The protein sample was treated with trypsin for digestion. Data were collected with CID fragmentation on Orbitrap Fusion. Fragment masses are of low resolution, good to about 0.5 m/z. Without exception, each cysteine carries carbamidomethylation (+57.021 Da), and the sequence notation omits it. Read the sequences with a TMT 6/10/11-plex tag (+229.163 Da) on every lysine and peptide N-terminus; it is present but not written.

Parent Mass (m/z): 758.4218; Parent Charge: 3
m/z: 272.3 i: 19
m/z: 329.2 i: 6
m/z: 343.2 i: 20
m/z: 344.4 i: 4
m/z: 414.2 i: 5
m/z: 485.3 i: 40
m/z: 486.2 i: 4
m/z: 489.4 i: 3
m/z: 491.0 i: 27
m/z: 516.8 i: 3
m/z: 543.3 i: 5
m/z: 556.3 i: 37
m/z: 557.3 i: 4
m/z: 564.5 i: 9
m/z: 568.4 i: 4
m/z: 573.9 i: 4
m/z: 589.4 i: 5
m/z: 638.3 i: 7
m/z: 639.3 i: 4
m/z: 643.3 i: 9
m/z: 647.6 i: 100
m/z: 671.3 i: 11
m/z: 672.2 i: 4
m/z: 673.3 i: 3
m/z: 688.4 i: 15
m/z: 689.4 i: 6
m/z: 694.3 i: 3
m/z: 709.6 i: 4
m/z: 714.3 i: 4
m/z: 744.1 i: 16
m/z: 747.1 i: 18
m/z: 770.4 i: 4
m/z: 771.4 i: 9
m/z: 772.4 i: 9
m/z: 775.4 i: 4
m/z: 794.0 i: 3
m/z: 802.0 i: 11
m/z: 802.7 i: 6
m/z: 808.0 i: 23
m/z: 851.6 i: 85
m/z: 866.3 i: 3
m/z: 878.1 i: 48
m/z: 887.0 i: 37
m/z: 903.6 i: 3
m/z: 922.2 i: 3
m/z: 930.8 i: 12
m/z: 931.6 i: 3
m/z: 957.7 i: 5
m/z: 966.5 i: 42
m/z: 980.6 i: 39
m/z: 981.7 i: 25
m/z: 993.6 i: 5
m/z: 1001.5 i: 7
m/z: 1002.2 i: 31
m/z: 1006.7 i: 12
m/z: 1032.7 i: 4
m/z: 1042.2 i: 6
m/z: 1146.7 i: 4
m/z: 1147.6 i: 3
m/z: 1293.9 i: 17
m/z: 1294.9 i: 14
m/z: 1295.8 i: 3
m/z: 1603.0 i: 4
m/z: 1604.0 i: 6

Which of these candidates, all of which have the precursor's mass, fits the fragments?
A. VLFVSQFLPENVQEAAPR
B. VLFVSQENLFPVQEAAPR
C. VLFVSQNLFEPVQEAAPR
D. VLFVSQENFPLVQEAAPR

D fits best.

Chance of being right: 99%
Peak annotations:
272.3 y2
343.2 y3
414.2 y4
543.3 y5
671.3 y6
770.4 y7
980.6 y9
491.0 y9^2
564.5 y10^2
329.2 b1
589.4 b3
688.4 b4
775.4 b5
903.6 b6
1032.7 b7
1146.7 b8
1293.9 b9
647.6 b9^2
1603.0 b12
802.0 b12^2
930.8 b14^2
966.5 b15^2
1001.5 b16^2
672.2 y6 13C
689.4 b4 13C
981.7 y9 13C
1294.9 b9 13C